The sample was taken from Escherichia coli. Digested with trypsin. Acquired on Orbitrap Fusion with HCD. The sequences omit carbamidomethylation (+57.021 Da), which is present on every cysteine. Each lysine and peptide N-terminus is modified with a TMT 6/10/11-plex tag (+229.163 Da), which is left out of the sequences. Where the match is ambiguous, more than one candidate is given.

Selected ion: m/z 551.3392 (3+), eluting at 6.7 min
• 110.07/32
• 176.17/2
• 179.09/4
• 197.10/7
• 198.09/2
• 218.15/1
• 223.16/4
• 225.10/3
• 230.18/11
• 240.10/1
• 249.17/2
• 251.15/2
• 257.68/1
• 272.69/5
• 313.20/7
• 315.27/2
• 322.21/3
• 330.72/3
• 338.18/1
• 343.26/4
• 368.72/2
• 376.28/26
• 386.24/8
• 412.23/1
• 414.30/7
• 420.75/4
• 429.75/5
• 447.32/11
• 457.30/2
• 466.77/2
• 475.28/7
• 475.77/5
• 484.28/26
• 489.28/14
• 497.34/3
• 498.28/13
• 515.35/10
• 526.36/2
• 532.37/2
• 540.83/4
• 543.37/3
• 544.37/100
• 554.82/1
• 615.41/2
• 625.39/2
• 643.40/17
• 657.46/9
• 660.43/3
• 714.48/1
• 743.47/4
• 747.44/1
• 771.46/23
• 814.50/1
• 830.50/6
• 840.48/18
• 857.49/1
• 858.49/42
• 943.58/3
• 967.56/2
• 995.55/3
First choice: LATQQSHIPAK (confidence 99%)
Formula: C68[13C]8H128N18[15N]2O20 | Calculated mass: 1650.9823 Da | Intensity explained: 73% | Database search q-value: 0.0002 | From protein: Integration host factor subunit beta (ihfB, P0A6Y3) | Residues: 10-20 | Order not fixed by the main ion series: none
Peak labels:
H immonium: 110.07
y3^2: 272.69
a1: 315.27
b1: 343.26
y1: 376.28
b2: 414.30
y2: 447.32
b7-H2O^2: 489.28
b3-H2O: 497.34
b7^2: 498.28
b3: 515.35
y3-H2O: 526.36
y3: 544.37
b8^2: 554.82
a4: 615.41
b4-H2O: 625.39
b4: 643.40
y4: 657.46
a5: 743.47
b5: 771.46
a6: 830.50
b6-H2O: 840.48
b6: 858.49
a7: 967.56
b7: 995.55